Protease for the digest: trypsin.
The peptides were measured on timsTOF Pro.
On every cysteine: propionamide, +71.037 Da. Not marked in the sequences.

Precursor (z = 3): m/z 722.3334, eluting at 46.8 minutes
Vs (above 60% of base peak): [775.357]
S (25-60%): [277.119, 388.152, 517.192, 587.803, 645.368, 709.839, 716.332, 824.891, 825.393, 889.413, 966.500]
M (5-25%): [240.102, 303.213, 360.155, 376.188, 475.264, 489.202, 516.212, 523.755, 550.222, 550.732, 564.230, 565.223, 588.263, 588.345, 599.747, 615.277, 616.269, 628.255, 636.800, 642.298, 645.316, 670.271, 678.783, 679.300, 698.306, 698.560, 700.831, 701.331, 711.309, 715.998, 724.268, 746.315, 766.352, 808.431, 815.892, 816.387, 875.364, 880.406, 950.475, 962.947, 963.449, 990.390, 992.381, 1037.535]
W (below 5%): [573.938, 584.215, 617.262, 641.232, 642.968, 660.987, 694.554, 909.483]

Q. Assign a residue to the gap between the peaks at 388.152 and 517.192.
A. Spacing 129.040 -> glutamate (E), residue mass 129.043.

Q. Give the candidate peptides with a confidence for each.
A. [Gln->pyro-Glu]-QEFEVMEDHAGTYGLGDRK (confidence 99%)

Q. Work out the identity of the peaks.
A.
303.213  y2 +RK
475.264  y4 +GD
588.345  y5 +L
645.368  y6 +G
808.431  y7 +Y
909.483  y8 +T
966.500  y9 +G
1037.535  y10 +A
587.803  y11++ +H
645.316  y12++ +D
709.839  y13++ +E
775.357  y14++ +M
824.891  y15++ +V
889.413  y16++ +E
962.947  y17++ +F
642.298  y17+++
388.152  b3 +[Gln->pyro-Glu]-QEF
517.192  b4 +E
616.269  b5 +V
636.800  y12-NH3++
700.831  y13-H2O++
701.331  y13-NH3++
766.352  y14-H2O++
815.892  y15-H2O++
816.387  y15-NH3++
880.406  y16-H2O++
670.271  b12-H2O++
360.155  a3
588.263  a5
716.332  p-H2O+++
277.119  int(EF)
376.188  int(FEV)
489.202  int(EVME)
825.393  y15++ isotope